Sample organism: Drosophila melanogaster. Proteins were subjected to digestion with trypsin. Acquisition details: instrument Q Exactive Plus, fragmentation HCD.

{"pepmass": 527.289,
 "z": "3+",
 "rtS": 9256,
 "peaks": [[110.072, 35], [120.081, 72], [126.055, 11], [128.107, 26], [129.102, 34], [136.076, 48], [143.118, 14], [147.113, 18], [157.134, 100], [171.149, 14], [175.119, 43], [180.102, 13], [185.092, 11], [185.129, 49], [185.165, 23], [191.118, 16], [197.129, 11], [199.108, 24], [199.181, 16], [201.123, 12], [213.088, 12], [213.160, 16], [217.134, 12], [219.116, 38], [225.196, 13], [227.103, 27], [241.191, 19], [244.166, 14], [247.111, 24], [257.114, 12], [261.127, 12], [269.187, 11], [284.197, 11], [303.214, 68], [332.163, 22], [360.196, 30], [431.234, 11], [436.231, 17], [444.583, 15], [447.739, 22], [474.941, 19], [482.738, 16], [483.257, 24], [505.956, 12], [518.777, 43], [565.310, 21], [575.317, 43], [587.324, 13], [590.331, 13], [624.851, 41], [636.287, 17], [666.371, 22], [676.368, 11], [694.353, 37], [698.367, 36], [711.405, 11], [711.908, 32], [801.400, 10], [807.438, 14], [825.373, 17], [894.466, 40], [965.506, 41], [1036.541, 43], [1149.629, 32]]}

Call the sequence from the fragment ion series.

In neutral form, the 3+ precursor at m/z 527.289 has a mass of 1578.845 Da.

y series | from C-terminus | start H2O + H+ (19.018):
y1 175.119: +156.101 = R
y2 303.214: +128.095 = K
y4 565.310: +262.096 = a gap consistent with D + F, or M + M
y5 694.353: +129.043 = E
y6 807.438: +113.085 = L/I
y7 894.466: +87.028 = S
y8 965.506: +71.040 = A
y9 1036.541: +71.035 = A
y10 1149.629: +113.088 = L/I
From the last y ion up to MH+: 430.22 = residues left unassigned

Start at 1.007 (a proton) and follow the b series from the N-terminus:
b2 185.129: +184.122 = a gap consistent with A + L/I
b3 332.163: +147.034 = M(+15.99)
b4 431.234: +99.071 = V

Putting the steps together: <184.122>M(ox)VLAASLE<262.096>KR. This is not a full sequence. L stands for leucine or isoleucine, which have the same mass.

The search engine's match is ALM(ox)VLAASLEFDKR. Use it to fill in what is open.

The gap of 184.122 is AL, calculated 184.121.
The gap of 262.096 is FD, calculated 262.095.
Total: 1578.844 Da calculated, 1578.845 Da from the precursor.

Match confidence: 99%
Fragment annotation: 157.134 [a2]; 120.081 [immonium F]; 303.214 [y2]; 185.129 [b2]; 518.777 [y9++]; 575.317 [y10++]; 1036.541 [y9]; 175.119 [y1]; 965.506 [y8]; 624.851 [y11++]; 894.466 [y7]; 219.116 [int. M(ox)V-CO]; 694.353 [y5]; 698.367 [y12++]; 1149.629 [y10]; 360.196 [int. LM(ox)V]; 247.111 [int. M(ox)V]; 483.257 [y8++]; 185.165 [int. VL-CO]; 447.739 [y7++]; 332.163 [b3]; 666.371 [y12-CH4SO++]; 565.310 [y4]; 213.160 [int. VL]; 807.438 [y6]; 201.123 [int. SL]; 505.956 [parent-CH4SO+++]; 261.127 [int. LM(ox)]; 431.234 [b4]; 284.197 [int. VLA]